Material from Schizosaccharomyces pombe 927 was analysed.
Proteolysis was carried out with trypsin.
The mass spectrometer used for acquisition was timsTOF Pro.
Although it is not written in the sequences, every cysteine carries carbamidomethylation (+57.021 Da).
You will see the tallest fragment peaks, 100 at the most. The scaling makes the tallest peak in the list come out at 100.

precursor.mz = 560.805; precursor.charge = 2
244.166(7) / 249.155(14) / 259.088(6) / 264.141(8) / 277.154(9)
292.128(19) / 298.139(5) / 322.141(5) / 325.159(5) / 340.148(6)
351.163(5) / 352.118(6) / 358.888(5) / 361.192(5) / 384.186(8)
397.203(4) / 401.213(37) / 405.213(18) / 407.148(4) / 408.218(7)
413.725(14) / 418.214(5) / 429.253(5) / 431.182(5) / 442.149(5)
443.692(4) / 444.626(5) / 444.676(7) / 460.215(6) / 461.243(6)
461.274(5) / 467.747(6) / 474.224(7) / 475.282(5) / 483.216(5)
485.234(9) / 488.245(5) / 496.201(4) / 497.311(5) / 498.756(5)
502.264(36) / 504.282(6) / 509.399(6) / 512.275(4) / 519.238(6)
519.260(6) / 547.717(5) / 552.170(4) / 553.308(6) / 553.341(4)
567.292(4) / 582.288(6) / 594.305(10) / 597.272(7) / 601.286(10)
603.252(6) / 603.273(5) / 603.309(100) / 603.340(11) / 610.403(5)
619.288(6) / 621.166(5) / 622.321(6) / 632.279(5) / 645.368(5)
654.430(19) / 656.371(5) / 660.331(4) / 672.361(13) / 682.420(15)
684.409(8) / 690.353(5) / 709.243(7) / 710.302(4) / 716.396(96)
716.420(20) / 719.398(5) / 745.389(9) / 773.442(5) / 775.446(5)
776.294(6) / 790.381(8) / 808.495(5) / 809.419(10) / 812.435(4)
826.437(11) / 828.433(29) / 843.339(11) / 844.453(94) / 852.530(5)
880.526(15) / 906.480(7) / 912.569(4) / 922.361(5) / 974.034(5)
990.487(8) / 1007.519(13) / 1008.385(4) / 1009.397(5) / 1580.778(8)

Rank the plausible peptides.
LYQITTPER, 99%

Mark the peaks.
a_2 = 249.155 | b_2 = 277.154 | int. YQ = 292.128 | y_3-NH3 = 384.186 | y_3 = 401.213 | b_3 = 405.213 | y_7-H2O 2+ = 413.725 | y_4-NH3 = 485.234 | y_4 = 502.264 | y_5 = 603.309 | y_6 = 716.396 | y_7-H2O = 826.437 | y_7 = 844.453 | y_8-NH3 = 990.487 | y_8 = 1007.519